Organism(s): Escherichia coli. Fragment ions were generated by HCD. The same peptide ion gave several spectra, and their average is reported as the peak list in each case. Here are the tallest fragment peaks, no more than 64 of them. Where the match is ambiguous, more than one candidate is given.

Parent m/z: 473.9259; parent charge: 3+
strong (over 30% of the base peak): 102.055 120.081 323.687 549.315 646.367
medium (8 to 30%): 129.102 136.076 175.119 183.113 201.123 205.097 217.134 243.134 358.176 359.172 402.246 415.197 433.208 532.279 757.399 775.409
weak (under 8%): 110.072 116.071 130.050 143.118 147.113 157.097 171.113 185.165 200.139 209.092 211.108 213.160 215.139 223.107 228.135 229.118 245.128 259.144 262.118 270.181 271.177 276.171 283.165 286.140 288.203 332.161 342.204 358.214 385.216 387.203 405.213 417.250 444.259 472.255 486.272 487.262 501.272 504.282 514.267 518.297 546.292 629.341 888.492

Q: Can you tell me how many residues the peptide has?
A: A total of 12 residues.

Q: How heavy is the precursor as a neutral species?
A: M = (m/z − 1.00728) × 3 = 1418.756 Da.

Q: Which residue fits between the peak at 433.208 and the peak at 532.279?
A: It works out to 99.071, which fits valine (V) (residue mass 99.068).

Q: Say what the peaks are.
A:
646.367 → y5
120.081 → immonium F
323.687 → y5 2+
549.315 → y4
102.055 → a1
402.246 → y3
415.197 → b4-H2O
201.123 → a2
433.208 → b4
175.119 → y1
358.176 → b3-H2O
532.279 → b5
217.134 → int. PF-CO
243.134 → int. LE
129.102 → int. GV-CO
757.399 → y6-H2O
775.409 → y6
359.172 → int. PFN
205.097 → int. FG
385.216 → y3-NH3
504.282 → a5
229.118 → b2
514.267 → b5-H2O
288.203 → y2
629.341 → y5-NH3
245.128 → int. PF
888.492 → y7
215.139 → int. LE-CO
270.181 → int. GVL
200.139 → int. NI-CO
157.097 → int. GV
211.108 → b2-H2O
262.118 → int. FN
185.165 → int. VL-CO
271.177 → y2-NH3
417.250 → int. FGVL
487.262 → int. LEPF
228.135 → int. NI
213.160 → int. VL
405.213 → a4
342.204 → int. VLE
472.255 → int. PFNI

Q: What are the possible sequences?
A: EVFGVLEPFNIR
Confidence: 99%
Other possibilities: none close

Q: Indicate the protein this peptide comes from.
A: Lysine-sensitive aspartokinase 3 (lysC, P08660), residues 405 to 416.